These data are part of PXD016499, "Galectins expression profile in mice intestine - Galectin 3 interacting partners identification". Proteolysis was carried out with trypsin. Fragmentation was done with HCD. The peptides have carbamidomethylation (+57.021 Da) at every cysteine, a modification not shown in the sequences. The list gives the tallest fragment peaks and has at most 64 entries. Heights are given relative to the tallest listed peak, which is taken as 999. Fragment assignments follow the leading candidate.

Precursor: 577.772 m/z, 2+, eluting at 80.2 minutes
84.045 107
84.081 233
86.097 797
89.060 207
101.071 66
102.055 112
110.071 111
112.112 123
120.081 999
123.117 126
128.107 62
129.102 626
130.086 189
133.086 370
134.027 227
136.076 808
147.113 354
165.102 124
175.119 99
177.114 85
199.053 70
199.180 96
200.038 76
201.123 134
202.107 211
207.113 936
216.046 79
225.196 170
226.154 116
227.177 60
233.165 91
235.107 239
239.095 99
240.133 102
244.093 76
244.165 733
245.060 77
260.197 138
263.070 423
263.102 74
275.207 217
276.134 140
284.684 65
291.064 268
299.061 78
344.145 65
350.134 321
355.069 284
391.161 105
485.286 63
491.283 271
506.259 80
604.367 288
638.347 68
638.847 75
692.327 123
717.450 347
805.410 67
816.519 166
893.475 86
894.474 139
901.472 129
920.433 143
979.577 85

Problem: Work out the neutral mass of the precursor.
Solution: 1153.529 Da [(m/z − 1.00728) × 2].

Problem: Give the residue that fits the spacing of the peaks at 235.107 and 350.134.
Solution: The observed gap, 115.027, agrees with the residue mass of aspartate (D), 115.027.

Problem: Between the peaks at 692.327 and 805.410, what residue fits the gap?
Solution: Between the peaks lies a gap of 113.083, matching leucine or isoleucine (L/I), for which the residue mass is 113.084.

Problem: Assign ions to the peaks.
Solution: 147.113 y1 +K; 244.165 y2 +P; 506.259 y4 +FD; 692.327 y6 +DA; 805.410 y7 +I; 920.433 y8 +D; 235.107 b2 +SF; 350.134 b3 +D; 129.102 y1-H2O; 130.086 y1-NH3; 226.154 y2-H2O; 207.113 a2; 344.145 DID internal; 84.081 imm K-NH3; 86.097 imm L/I; 120.081 imm F

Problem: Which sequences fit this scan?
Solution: SFDIDAFDPK, firm

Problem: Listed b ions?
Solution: b2 and b3.

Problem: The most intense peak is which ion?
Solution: m/z 120.081 is identified as imm F, representing the immonium ion of phenylalanine.